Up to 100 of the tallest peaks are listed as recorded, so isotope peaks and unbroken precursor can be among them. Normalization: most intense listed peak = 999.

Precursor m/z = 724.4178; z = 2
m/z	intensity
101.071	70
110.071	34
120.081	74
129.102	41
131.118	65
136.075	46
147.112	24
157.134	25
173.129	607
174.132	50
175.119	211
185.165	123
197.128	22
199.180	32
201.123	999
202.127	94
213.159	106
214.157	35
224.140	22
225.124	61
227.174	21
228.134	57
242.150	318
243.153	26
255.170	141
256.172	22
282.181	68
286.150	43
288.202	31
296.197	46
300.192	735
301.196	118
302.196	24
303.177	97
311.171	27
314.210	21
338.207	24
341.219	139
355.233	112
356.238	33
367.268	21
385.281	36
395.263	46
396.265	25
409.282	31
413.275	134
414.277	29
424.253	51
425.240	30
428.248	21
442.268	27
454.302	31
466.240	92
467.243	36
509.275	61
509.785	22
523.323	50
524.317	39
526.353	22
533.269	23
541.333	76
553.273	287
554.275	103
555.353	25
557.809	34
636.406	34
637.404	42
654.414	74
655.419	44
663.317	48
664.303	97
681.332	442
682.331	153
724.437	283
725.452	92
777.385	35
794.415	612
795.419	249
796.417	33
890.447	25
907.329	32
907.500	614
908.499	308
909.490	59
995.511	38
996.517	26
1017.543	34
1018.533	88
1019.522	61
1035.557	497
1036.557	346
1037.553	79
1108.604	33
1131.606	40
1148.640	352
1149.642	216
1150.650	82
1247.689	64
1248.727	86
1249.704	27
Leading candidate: SLVLQLIQSYQR
Confidence: confident, 99%
Mods: none
Formula: C65H110N18O19
Monoisotopic mass: 1446.8195 Da
Bonds covered: 10 of 11
From protein: Sentrin-specific protease 3 (Senp3, Q9EP97)
Protein's organism: Mus musculus
Precursor neutral mass: 1446.821 Da
Residues the ladder does not order: S1-L2
Identified fragments: b2 at 201.123; b3 at 300.192; y7 at 907.500; y6 at 794.415; a2 at 173.129; y8 at 1035.557; y5 at 681.332; y9 at 1148.640; y8 13C at 1036.557; int(LQ) at 242.150; y7 13C at 908.499; y4 at 553.273; y6 13C at 795.419; y9 13C at 1149.642; y1 at 175.119; y5 13C at 682.331; int(VLQ) at 341.219; b4 at 413.275; int(LV-28) at 185.165; b3 13C at 301.196; int(LQL) at 355.233; int(LV) at 213.159; y4 13C at 554.275; y2 at 303.177; y5-17 at 664.303; b2 13C at 202.127; y3 at 466.240; y8-17 at 1018.533; y9 13C2 at 1150.650; y8 13C2 at 1037.553; b5 at 541.333; b6 at 654.414; imm. Q at 101.071; b3-18 at 282.181; y8-18^2+ at 509.275; a2 13C at 174.132; b5-18 at 523.323; y5-18 at 663.317; b4-18 at 395.263; imm. Y at 136.075; b6 13C at 655.419; y2-17 at 286.150; y9-17 at 1131.606; y3 13C at 467.243; a4 at 385.281; y6-17 at 777.385; int(LQ-28) at 214.157; y8-18 at 1017.543; b6-18 at 636.406; y6 13C2 at 796.417; int(LQL) 13C at 356.238; int(LI-28) at 199.180; int(LVLQ) at 454.302; b4 13C at 414.277; int(LIQS) at 442.268; int(LQ) 13C at 243.153; b4-18 13C at 396.265; b3 13C2 at 302.196; int(LI) at 227.174

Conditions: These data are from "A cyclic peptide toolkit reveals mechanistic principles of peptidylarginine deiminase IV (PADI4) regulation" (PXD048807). The sample was taken from Mus musculus. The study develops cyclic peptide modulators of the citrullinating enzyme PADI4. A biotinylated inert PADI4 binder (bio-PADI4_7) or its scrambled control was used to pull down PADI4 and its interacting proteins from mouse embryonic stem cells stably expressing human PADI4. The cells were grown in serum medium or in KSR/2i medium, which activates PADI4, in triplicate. Recorded for this sample: strain: E14 mouse embryonic stem cells; material: cell lysate; genotype: stable expression of human PADI4; extract: cyclic peptide pull-down. The proteins were cleaved with trypsin. Note that the data were acquired on Q Exactive with HCD fragmentation.